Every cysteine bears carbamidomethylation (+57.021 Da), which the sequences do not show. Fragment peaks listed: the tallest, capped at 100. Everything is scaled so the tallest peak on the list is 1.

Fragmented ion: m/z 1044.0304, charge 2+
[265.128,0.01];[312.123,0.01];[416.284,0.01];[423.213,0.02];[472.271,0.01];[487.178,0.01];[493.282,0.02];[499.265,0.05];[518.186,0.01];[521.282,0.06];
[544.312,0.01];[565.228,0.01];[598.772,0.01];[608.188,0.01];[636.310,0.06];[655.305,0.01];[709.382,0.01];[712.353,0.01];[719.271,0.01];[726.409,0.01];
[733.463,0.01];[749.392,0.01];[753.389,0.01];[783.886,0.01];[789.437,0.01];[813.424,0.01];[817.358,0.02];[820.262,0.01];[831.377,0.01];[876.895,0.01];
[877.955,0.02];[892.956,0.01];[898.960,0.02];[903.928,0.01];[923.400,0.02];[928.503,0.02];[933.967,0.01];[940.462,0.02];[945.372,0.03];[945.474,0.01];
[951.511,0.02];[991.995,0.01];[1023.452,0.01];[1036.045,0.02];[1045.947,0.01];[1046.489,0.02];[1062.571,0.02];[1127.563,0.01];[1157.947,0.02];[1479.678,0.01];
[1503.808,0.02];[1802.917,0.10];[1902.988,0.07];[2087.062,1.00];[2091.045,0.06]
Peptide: NAVHVN[Deamidated]LFETPVEAQYVR
P(correct): 50%
Alternative assignments: nothing close
Peak annotations: 1062.57 = y9+; 783.89 = y13++; 1802.92 = y15+; 521.28 = b5+; 636.31 = b6+; 749.39 = b7+; 892.96 = y15-H2O++; 2087.06 = p+

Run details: organism=Homo sapiens. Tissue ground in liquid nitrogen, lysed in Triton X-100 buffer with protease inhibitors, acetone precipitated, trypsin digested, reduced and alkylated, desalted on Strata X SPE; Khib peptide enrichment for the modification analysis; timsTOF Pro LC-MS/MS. Proteins were digested with trypsin. Data acquired on timsTOF Pro. These are deconvoluted peaks, so an ion of higher charge, the precursor included, can appear at its 1+ m/z.